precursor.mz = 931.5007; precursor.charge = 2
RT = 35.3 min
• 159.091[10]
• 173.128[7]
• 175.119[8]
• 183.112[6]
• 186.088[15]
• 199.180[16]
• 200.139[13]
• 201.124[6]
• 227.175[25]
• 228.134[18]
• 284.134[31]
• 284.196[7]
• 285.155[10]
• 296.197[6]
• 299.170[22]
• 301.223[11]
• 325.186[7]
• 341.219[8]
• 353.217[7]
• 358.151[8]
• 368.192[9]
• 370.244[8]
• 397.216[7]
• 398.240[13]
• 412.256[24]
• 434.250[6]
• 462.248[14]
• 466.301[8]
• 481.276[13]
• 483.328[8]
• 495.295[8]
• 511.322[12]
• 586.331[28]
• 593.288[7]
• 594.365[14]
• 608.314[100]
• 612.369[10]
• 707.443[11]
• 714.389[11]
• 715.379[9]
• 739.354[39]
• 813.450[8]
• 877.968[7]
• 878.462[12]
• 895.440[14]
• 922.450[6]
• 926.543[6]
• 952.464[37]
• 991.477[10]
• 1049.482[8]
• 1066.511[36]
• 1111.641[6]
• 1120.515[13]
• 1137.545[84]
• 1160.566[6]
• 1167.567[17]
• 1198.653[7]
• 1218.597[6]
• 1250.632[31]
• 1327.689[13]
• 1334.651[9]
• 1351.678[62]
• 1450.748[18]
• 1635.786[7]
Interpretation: LLGQVTIANGGVMPNIHQ - uncertain, 50%; ILGQVTIANGGVMPNIHQ - uncertain, 50%
Measured neutral mass: 1860.987 Da
Fragment ions under the best match:
| m/z | ion |
|---|---|
| 173.128 | int(VT-28) |
| 183.112 | int(VT-18) |
| 186.088 | int(GQ) |
| 199.180 | a2 |
| 200.139 | int(QV-28) |
| 201.124 | int(VT) |
| 227.175 | b2 |
| 228.134 | int(QV) |
| 284.134 | y2 |
| 284.196 | b3 |
| 285.155 | int(GQV) |
| 299.170 | int(LGQ) |
| 325.186 | int(PNI) |
| 397.216 | y3 |
| 398.240 | int(LGQV) |
| 412.256 | b4 |
| 462.248 | int(PNIH) |
| 483.328 | a5 |
| 511.322 | b5 |
| 594.365 | b6-18 |
| 608.314 | y5 |
| 612.369 | b6 |
| 707.443 | b7-18 |
| 739.354 | y6 |
| 895.440 | y8 |
| 952.464 | y9 |
| 1049.482 | y10-17 |
| 1066.511 | y10 |
| 1120.515 | y11-17 |
| 1137.545 | y11 |
| 1250.632 | y12 |
| 1334.651 | y13-17 |
| 1351.678 | y13 |
| 1450.748 | y14 |

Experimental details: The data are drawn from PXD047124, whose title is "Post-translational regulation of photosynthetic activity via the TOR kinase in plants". Organism of origin: Nicotiana benthamiana. Experimental condition: material: leaf; treatment: vehicle (DMSO). Peptides were produced with trypsin as the protease. Instrument: Q Exactive (fragmentation by HCD).